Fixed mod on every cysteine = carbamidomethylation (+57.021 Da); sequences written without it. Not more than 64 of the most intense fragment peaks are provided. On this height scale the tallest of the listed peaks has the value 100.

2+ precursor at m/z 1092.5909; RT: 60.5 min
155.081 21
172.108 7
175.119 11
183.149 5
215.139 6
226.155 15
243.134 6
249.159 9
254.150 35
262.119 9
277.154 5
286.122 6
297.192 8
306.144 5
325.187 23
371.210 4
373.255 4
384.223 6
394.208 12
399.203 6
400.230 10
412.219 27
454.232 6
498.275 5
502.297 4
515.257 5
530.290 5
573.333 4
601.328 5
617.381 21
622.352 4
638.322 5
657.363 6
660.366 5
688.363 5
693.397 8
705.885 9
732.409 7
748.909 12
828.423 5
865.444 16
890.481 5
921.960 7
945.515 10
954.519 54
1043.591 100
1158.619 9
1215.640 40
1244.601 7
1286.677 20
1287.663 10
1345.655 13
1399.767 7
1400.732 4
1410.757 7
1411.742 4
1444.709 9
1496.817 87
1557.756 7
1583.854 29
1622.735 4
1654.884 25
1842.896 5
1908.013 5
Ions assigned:
175.119,y1
373.255,y3
617.381,y5
732.409,y6
1043.591,y9
1158.619,y10
1215.640,y11
1286.677,y12
1399.767,y13
1496.817,y14
748.909,y14 2+
1583.854,y15
1654.884,y16
1908.013,y19
954.519,y19 2+
277.154,b2
530.290,b5
601.328,b6
688.363,b7
945.515,y19-H2O 2+
249.159,a2
155.081,PG internal
215.139,TI internal
254.150,PGV internal
325.187,PGVA internal
412.219,PGVAS internal
454.232,PLAGD internal
Peptide matches:
1. LYPGVASPLAGDPTIDMIVVR - 99%
PTMs: none
Formula: C99H162N24O29S
Calculated monoisotopic mass: 2183.1660 Da
Matched intensity: 69%
Cleavages seen: 13 of 20
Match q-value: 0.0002
Source protein: Beta-Isopropylmalate dehydrogenase (leuB, Q0RDJ4)
Location: 97-117
Precursor neutral mass: 2183.167 Da
Probably mixed in: EIVPGMIVTGMEVAEIDGAPR (2+), giving b2 243.134, y4 400.230, y5 515.257, y8 828.423, y12 1244.601, y14 1444.709

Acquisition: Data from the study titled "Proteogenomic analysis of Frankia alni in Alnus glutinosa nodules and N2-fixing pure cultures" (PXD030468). Taxonomy: Frankia alni. The proteins had been digested by trypsin. The instrument used was Q Exactive HF.